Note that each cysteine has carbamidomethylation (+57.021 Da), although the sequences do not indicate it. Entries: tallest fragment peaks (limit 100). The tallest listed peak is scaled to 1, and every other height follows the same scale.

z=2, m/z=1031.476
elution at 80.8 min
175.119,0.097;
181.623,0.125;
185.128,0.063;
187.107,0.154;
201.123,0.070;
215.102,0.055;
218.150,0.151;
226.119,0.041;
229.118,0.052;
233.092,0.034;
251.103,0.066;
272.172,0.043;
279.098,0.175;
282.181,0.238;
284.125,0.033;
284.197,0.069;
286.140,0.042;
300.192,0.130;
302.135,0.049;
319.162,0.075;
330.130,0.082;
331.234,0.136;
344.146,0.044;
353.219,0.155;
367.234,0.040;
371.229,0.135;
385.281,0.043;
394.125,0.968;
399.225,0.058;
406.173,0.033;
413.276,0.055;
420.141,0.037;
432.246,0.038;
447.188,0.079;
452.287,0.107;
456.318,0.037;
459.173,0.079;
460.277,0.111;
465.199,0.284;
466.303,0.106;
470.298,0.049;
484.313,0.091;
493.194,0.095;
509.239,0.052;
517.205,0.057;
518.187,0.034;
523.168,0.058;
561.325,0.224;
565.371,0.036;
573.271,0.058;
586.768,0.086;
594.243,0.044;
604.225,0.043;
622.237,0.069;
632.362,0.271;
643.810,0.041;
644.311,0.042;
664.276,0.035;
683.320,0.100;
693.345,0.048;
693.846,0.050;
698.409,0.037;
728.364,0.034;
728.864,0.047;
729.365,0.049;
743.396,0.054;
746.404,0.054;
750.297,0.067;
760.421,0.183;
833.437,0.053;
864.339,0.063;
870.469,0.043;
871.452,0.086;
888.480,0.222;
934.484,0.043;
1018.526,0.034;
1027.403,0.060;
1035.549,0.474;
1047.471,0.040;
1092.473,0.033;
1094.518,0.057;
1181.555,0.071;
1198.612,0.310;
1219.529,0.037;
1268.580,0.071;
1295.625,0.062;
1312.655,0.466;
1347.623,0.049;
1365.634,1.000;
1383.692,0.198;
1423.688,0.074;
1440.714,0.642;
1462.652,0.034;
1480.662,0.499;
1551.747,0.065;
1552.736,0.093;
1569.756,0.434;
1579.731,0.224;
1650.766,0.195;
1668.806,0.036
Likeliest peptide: YDDVEGANYFQQATELAK - almost certain, 99%
Mods: none; Theoretical neutral mass: 2060.9327 Da; Matched intensity: 57%; Cleavages seen: 15 of 17; Neutral mass: 2060.937 Da; Residues whose order the peaks leave open: Y1-D2, A17-K18
Peak annotations:
  185.128 int. LA
  187.107 int. DV-CO
  201.123 y2-NH3
  215.102 int. DV
  218.150 y2
  229.118 int. VE
  251.103 a2
  279.098 b2
  284.125 int. ATE-H2O
  286.140 int. VEG
  302.135 int. ATE
  330.130 int. DDV
  331.234 y3
  344.146 int. DVE
  394.125 b3
  406.173 int. GANY
  459.173 int. DDVE
  460.277 y4
  465.199 a4
  493.194 b4
  561.325 y5
  594.243 a5
  604.225 b5-H2O
  622.237 b5
  632.362 y6
  743.396 y7-NH3
  750.297 b7
  760.421 y7
  864.339 b8
  870.469 y8-H2O
  871.452 y8-NH3
  888.480 y8
  1018.526 y9-NH3
  1027.403 b9
  1035.549 y9
  1198.612 y10
  1295.625 y11-NH3
  1312.655 y11
  1383.692 y12
  1423.688 y13-NH3
  1440.714 y13
  1551.747 y14-H2O
  1552.736 y14-NH3
  1569.756 y14
Probable second peptide in the scan: LSVLAVDPSSCTSGGSLLGDK, 2+, precursor 1032.02. Ions: b3 300.192, y3 319.162, b4 413.276, y4 432.246, b5 484.313, b7 698.409, y8 746.404, y9 833.437, y10 934.484, y11 1094.518, y12 1181.555, y13 1268.580, y14 1365.634, y15 1480.662, y16 1579.731, y17 1650.766

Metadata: The sample material stems from Cricetulus griseus. Cells treated briefly with cycloheximide, pelleted, RIPA lysis with sonication, semi-automated SP3 tryptic digestion; nano-LC C18 (50 cm PepMap) 140 min gradient, Orbitrap Eclipse positive-mode DDA with HCD, Orbitrap MS2. The sample: strain: CHO-K1GS (non-antibody producing); material: cell pellet; medium: CD FortiCHO with 4 mM L-glutamine; treatment: cycloheximide before harvest; dose: 100 µg/ml for 5 min; time: 96 h (exponential phase). Cleaved with trypsin. Fragmentation was carried out by HCD, with Orbitrap Eclipse as the instrument.